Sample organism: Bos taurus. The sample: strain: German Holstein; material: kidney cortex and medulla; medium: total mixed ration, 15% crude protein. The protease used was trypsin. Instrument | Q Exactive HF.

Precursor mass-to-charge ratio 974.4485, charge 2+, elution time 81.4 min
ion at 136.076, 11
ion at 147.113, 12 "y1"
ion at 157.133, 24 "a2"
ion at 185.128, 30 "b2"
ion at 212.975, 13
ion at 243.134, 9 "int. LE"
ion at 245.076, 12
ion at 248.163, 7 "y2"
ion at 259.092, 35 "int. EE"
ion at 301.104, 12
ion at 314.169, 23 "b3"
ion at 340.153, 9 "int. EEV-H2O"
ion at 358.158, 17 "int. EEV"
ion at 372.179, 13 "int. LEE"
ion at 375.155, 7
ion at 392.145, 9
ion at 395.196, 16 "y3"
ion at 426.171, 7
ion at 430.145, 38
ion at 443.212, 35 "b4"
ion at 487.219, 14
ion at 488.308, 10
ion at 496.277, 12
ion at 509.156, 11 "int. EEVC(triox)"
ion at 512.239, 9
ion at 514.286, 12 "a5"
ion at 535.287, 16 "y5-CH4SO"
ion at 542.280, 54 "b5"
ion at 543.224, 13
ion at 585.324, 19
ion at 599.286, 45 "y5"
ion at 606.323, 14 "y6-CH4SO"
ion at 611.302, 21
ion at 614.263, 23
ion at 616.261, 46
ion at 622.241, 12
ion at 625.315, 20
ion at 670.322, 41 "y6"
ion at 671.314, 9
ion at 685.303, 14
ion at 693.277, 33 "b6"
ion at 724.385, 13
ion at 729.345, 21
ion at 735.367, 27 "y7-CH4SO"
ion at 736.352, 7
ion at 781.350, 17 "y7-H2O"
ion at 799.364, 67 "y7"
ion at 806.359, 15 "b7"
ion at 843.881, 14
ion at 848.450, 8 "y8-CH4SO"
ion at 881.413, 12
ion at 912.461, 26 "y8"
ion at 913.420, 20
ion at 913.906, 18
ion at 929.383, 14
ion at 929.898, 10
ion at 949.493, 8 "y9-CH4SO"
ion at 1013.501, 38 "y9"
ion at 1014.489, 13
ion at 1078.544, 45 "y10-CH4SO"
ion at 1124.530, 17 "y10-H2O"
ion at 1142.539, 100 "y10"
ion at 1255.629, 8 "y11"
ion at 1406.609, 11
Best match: ALEEVC(triox)IETIEAGFM(ox)TK [probable, 90%]
Modifications: trioxidation on C6 and oxidation on M15 | Elemental formula: C82H134N18O32S2 | Precursor mass error: -1.5 ppm | Share of listed intensity explained: 63% | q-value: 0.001 | Protein match: Isocitrate dehydrogenase [NADP] cytoplasmic (IDH1, Q9XSG3) | Protein positions: 358-374 | Taxon: Bos taurus | Measured neutral mass: 1946.882 Da | Stretches of unproven order: A1-L2, G13-F14